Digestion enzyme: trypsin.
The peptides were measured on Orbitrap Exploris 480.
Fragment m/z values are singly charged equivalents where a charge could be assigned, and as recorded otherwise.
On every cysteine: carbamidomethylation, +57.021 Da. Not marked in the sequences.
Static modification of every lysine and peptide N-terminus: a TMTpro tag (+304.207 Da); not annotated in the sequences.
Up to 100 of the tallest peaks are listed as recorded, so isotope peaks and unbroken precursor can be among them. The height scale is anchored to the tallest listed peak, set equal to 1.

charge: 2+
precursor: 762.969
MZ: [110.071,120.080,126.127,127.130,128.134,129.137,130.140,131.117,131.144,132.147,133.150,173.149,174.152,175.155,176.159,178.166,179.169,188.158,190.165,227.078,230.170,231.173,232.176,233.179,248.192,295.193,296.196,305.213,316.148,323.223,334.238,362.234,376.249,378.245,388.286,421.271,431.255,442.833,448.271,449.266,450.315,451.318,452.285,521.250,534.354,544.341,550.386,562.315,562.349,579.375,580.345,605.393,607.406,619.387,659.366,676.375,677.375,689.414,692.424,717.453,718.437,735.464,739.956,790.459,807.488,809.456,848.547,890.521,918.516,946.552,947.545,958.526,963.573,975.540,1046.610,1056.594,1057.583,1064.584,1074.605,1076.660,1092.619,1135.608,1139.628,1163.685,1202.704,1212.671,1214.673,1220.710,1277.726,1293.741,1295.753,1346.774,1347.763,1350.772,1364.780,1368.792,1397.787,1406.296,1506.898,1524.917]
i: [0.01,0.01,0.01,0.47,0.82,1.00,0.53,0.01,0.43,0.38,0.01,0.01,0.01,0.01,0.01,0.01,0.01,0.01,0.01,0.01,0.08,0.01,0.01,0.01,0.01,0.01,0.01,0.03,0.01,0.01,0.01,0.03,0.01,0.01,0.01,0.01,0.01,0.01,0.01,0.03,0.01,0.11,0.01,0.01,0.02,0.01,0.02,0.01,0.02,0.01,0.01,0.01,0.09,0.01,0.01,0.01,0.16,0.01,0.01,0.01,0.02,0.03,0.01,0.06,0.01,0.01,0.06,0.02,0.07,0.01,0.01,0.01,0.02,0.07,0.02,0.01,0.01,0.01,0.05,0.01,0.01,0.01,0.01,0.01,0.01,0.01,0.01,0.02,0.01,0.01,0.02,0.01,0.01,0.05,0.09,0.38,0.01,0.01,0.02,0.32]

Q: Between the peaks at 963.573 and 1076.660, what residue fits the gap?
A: The spacing comes out at 113.087. That corresponds to leucine or isoleucine (L/I), residue mass 113.084.

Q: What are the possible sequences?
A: {"GSLDLQGVK": "99%"}

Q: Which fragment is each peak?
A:
451.318	y1
550.386	y2
607.406	y3
735.464	y4
848.547	y5
963.573	y6
1076.660	y7
1163.685	y8
362.234	b1
449.266	b2
562.349	b3
677.375	b4
790.459	b5
918.516	b6
975.540	b7
1074.605	b8
717.453	y4-H2O
718.437	y4-NH3
946.552	y6-NH3
431.255	b2-H2O
544.341	b3-H2O
659.366	b4-H2O
1056.594	b8-H2O
1057.583	b8-NH3
334.238	a1
421.271	a2
534.354	a3
890.521	a6
947.545	a7
1046.610	a8
1524.917	precursor
316.148	internal SLD
305.213	tag ion
126.127	reporter ion
127.130	reporter ion
128.134	reporter ion
129.137	reporter ion
130.140	reporter ion
131.144	reporter ion
132.147	reporter ion
133.150	reporter ion

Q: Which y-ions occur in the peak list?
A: y1, y2, y3, y4, y5, y6, y7 and y8.

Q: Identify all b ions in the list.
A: b1, b2, b3, b4, b5, b6, b7 and b8.

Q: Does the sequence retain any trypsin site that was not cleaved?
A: No.

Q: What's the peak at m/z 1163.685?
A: m/z 1163.685 is assigned as y8, that is, the last 8 residues (SLDLQGVK), charge 1+.